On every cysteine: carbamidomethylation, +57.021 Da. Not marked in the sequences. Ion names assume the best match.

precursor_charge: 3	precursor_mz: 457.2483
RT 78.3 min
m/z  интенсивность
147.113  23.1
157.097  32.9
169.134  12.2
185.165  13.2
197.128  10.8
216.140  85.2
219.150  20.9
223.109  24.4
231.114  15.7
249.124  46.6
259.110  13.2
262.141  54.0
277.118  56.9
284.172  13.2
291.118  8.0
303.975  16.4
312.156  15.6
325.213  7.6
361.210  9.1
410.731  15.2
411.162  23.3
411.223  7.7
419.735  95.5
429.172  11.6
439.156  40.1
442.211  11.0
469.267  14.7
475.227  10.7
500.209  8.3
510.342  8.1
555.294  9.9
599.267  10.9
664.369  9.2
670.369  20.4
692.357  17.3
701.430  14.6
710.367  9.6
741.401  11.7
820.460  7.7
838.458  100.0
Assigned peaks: y1 +K at 147.11 | y2 +H at 284.17 | y4 +LL at 510.34 | y5 +C at 670.37 | y6 +A at 741.40 | y7 +P at 838.46 | y7 2+ at 419.74 | y8 2+ +V at 469.27 | b2 +GV at 157.10 | y7-NH3 2+ at 411.22 | internal PACL at 442.21 | internal PACLL at 555.29 | internal PACLLH at 692.36
Best candidate: GVEFVPACLLHK
How sure: 0.99
Modifications: only the fixed ones | Explained intensity: 39% | Backbone bonds with an ion: 8 of 11 | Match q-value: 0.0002

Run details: Species sampled: Bos taurus. Sample details: material: testes parenchyma. Protease: trypsin. Fragmentation by HCD; spectra measured on Q Exactive.